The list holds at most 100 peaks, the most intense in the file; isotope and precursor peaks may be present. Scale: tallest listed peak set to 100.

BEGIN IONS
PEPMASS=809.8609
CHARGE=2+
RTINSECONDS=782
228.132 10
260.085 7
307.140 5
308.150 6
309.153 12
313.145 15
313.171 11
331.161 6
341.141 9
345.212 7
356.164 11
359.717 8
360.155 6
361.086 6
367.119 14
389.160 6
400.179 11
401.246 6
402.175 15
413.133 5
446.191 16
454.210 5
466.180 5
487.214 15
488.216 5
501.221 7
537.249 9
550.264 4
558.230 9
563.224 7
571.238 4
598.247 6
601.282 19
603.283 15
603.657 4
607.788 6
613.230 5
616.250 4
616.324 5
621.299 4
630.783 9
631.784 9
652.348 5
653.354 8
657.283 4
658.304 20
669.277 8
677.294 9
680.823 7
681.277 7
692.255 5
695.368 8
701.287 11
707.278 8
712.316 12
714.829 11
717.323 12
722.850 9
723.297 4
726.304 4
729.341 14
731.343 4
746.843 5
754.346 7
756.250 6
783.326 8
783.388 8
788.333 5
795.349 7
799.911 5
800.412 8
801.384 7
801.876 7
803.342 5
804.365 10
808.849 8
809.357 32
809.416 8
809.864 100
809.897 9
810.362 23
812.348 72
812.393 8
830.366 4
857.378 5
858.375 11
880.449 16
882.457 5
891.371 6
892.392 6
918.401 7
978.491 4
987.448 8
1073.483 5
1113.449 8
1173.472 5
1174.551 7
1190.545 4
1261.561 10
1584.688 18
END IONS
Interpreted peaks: 307.140 y2 +C[Carbamidomethyl]K, 454.210 y3 +F, 601.282 y4 +F, 729.341 y5 +Q, 857.378 y6 +Q, 630.783 y10++, 260.085 b3 +GDS, 446.191 b5 +VS, 712.316 y5-NH3, 714.829 y12-H2O++, 341.141 b4-H2O, 616.250 b7-H2O, 809.864 precursor++, 810.362 precursor++ isotope
Potential peptides:
  GDSVSTSQQQFFC[Carbamidomethyl]K (0.90)
Monoisotopic mass: 1617.7093 Da
Protein: Transcriptional repressor XBP1 (XBP1, P40489)
Protein positions: 225-238
Species: Saccharomyces cerevisiae
Precursor neutral mass: 1617.707 Da

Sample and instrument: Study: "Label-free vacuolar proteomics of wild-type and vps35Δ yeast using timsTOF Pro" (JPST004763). Material from Saccharomyces cerevisiae was analysed. Sample details: strain: BY4741; material: isolated vacuoles; genotype: vps35 deletion; time: stationary phase. enzyme=trypsin. Instrument of acquisition: timsTOF Pro.